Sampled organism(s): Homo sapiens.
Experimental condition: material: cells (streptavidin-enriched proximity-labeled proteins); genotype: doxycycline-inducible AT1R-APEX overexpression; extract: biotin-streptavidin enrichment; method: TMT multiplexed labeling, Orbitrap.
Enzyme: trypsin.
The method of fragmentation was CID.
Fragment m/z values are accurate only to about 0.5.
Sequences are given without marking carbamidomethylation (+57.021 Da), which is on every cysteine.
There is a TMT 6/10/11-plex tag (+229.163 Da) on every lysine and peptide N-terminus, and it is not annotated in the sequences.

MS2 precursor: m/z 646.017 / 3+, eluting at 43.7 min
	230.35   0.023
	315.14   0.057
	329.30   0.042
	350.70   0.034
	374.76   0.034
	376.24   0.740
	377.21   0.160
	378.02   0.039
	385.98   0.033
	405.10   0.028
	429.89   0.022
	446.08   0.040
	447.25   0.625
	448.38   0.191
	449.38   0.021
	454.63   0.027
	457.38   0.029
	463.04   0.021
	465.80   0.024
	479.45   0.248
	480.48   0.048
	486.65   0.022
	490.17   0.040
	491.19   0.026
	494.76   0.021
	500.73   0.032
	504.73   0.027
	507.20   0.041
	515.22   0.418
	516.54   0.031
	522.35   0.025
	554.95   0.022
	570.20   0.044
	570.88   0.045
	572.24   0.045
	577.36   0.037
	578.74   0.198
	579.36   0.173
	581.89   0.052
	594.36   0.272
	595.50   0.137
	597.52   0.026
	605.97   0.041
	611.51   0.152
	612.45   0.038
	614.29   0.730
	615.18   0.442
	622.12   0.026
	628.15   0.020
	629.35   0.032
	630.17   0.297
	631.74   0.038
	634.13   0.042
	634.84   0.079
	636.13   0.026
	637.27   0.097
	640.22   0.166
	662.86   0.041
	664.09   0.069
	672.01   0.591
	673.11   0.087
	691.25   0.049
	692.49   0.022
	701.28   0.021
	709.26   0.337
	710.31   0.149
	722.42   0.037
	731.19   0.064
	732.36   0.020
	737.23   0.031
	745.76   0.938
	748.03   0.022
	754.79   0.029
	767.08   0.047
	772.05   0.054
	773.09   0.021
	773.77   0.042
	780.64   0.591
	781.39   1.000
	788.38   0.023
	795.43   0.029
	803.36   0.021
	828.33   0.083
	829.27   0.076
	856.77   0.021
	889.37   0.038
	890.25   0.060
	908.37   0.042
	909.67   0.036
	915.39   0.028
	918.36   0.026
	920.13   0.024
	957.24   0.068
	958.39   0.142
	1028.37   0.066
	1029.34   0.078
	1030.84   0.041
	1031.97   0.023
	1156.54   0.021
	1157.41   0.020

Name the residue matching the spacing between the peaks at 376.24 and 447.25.
Spacing 71.01 -> alanine (A), residue mass 71.04.

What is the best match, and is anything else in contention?
VWNAQEAQADFAK, firm, 99%

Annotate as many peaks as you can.
376.24 [y1], 447.25 [y2], 594.36 [y3], 709.26 [y4], 908.37 [y6], 490.17 [y7^2], 515.22 [b2], 629.35 [b3], 828.33 [b5], 479.45 [b6^2], 1156.54 [b8], 578.74 [b8^2], 614.29 [b9^2], 672.01 [b10^2], 745.76 [b11^2], 780.64 [b12^2], 640.22 [p-H2O^3], 377.21 [y1 M+1], 448.38 [y2 M+1], 595.50 [y3 M+1], 710.31 [y4 M+1]

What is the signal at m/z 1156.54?
mz=1156.54; ion=b8; description=the first 8 residues (VWNAQEAQ), charge 1+

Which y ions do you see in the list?
y1, y2, y3, y4, y6 and y7.